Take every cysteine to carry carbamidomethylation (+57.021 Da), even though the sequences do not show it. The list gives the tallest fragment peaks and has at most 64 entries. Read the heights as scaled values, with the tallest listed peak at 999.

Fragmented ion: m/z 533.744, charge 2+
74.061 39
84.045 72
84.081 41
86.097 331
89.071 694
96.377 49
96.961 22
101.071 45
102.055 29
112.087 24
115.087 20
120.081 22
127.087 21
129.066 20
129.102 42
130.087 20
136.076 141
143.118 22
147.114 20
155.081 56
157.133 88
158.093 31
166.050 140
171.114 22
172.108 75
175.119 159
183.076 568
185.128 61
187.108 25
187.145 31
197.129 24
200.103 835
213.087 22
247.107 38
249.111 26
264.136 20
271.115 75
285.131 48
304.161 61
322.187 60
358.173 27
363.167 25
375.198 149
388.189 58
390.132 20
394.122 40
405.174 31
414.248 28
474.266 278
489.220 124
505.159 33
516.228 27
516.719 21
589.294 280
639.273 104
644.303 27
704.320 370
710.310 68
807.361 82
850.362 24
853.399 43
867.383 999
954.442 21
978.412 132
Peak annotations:
y1 +R: 175.119
y4 +IAS(+27.99): 474.266
y5 +D: 589.294
y6 +D: 704.320
y7 +Y: 867.383
b2 +AQ: 200.103
b3 +Y: 363.167
y1-NH3: 158.093
y7-NH3: 850.362
y8-NH3: 978.412
y8-H2O^2+: 489.220
b2-NH3: 183.076
a2: 172.108
int(IA-CO): 157.133
int(IA): 185.128
int(YDD): 394.122
imm. Q-NH3: 84.045
imm. L/I: 86.097
imm. Q: 101.071
imm. R-NH3: 112.087
imm. Y: 136.076
Sequence: AQYDDIAS(+27.99)R, 85%; or none of these, 15%
Modified residues: formylation on S8
Formula: C44H67N13O18
Calculated mass: 1065.4727 Da
Explained intensity: 66%
Bond coverage: 5 of 8
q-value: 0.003

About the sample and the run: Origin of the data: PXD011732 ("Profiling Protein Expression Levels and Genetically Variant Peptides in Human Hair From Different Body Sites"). Species: Homo sapiens. Hair shafts from four body sites of subjects were analysed by label-free shotgun proteomics to test whether protein profiles and genetically variant peptides depend on anatomic site. The aim is forensic identification of individuals and of the site of origin of hair. Cleaved with trypsin. Which instrument and fragmentation? Q Exactive and HCD.